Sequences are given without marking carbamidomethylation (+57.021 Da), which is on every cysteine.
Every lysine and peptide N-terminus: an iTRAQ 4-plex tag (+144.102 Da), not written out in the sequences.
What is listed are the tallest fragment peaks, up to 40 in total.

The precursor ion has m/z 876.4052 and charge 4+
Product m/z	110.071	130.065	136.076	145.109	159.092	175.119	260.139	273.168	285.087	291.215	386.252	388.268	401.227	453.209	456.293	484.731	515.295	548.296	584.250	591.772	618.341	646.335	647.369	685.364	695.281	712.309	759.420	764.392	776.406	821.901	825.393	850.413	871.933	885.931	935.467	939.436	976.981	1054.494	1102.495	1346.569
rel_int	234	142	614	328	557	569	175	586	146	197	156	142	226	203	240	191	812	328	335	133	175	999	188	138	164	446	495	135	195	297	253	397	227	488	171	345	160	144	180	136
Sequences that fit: {"QQFVEYDKNSDGAVTWDEYNIQMYDR": 0.99}
Modifications: only the fixed ones
Chemical formula: C149[13C]6H224N38[15N]2O51S
Calculated monoisotopic mass: 3501.6027 Da
Bond coverage: 19 of 25
From protein: Reticulocalbin-2 (Rcn2, Q8BP92)
Protein's organism: Mus musculus
Residues the ladder does not order: Y6-D7, K8-S10, T15-W16, D17-E18, Y24-D25
Fragment annotation: 136.08: immonium Y, 273.17: b_1, 175.12: y_1, 159.09: immonium W, 885.93: b_13 2+, 712.31: y_5, 850.41: b_12 2+, 939.44: y_7, 584.25: y_4, 548.30: b_3, 145.11: cleaved tag, 821.90: b_11 2+, 825.39: y_6, 401.23: b_2, 453.21: y_3, 776.41: b_5, 647.37: b_4, 1102.50: y_8, 935.47: b_14 2+, 695.28: y_5-NH3, 976.98: b_15-H2O 2+, 1054.49: b_7, 1346.57: y_10, 764.39: b_10 2+

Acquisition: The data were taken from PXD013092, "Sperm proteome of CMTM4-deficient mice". The sample material stems from Mus musculus. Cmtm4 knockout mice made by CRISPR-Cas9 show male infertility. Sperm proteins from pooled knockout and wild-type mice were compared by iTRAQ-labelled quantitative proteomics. Sample details: material: sperm; itraq mix: Cmtm4 knockout and wild type. The digest was prepared with trypsin. Acquired on Q Exactive.